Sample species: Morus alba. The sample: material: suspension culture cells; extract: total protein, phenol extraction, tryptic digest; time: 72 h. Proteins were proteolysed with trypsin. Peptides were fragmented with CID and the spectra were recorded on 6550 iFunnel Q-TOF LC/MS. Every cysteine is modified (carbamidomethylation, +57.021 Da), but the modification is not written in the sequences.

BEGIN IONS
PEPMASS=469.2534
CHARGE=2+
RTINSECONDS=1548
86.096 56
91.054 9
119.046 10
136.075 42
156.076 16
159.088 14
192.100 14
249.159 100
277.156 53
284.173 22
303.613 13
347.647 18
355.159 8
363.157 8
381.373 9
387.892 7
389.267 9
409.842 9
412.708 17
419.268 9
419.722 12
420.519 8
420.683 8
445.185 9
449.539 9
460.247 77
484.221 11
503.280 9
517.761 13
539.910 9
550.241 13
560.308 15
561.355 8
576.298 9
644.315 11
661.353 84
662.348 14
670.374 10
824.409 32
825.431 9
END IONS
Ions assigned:
  503.280 y4
  560.308 y5 +G
  661.353 y6 +T
  824.409 y7 +Y
  412.708 y7 2+
  277.156 b2 +LY
  550.241 b5 +TGD
  644.315 y6-NH3
  249.159 a2
  460.247 precursor-H2O 2+
  86.096 Imm-L/I
  136.075 Imm-Y
What it could be:
  LYTGDLQK, fairly confident
  IYTGDLQK, doubtful
Modified residues: none
Precursor error: +0.6 ppm
Share of listed intensity explained: 63%
Cleavages seen: 5 of 7
Measured neutral mass: 936.492 Da